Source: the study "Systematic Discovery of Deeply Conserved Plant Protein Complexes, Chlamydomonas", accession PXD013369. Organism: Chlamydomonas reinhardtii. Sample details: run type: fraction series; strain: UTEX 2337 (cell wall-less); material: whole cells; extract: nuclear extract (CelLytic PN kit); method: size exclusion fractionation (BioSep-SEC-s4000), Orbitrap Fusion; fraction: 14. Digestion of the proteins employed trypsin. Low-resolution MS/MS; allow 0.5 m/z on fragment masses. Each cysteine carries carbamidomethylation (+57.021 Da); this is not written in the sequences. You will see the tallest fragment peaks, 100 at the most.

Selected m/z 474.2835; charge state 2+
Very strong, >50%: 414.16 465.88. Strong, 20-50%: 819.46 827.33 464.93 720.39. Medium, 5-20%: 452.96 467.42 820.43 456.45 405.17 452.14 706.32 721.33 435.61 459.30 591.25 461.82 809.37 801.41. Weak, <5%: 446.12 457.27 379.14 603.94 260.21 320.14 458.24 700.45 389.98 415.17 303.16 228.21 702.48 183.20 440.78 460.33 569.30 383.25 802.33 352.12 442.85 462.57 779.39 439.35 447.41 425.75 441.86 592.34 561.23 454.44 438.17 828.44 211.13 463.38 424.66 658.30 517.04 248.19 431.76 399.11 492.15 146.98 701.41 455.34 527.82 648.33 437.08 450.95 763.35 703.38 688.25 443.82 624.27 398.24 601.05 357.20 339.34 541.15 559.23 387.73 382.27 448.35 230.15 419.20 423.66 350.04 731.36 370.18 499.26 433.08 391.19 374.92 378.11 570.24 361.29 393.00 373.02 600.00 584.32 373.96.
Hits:
#1 KVELVMTK (0.98)
Modifications: none
Precursor mass error: +0.3 ppm
Bonds covered: 5 of 7
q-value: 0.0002
Source protein: Mitochondrial ribosomal protein L28 (CHLRE_13g579150v5, A0A2K3D077)
Organism: Chlamydomonas reinhardtii
Neutral mass: 946.552 Da
Ions assigned: y3 +MTK (379.14), y5 +LV (591.25), y6 +E (720.39), y7 +V (819.46), b2 +KV (228.21), b5 +ELV (569.30), b6 +M (700.45), b4-H2O (452.14), b5 iso1 (570.24), y5 iso1 (592.34), b6 iso1 (701.41), y6 iso1 (721.33), y7 iso1 (820.43)